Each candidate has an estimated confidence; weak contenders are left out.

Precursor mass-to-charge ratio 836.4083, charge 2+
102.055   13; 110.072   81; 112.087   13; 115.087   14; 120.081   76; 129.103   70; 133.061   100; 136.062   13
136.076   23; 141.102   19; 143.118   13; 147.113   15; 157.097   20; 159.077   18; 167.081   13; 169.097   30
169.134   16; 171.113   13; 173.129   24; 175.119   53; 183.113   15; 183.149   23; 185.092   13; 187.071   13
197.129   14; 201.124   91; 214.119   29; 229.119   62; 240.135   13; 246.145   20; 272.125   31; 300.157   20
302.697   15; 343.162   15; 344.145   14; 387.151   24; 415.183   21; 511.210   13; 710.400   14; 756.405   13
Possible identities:
1. GGVADEVLDALDGVDLN	uncertain, 60%
Precursor neutral mass: 1670.802 Da
Peak annotations:
  133.061 y1 +N
  246.145 y2 +L
  214.119 b3 +GGV
  229.119 y2-NH3
  343.162 y3-H2O
  344.145 y3-NH3
  511.210 b6-H2O
  272.125 internal-DGV
  300.157 internal-LDA
  387.151 internal-DGVD
  415.183 internal-VADE
  102.055 immonium E

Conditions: Material from Neurospora crassa was analysed. The protease here was trypsin. The data come from Q Exactive.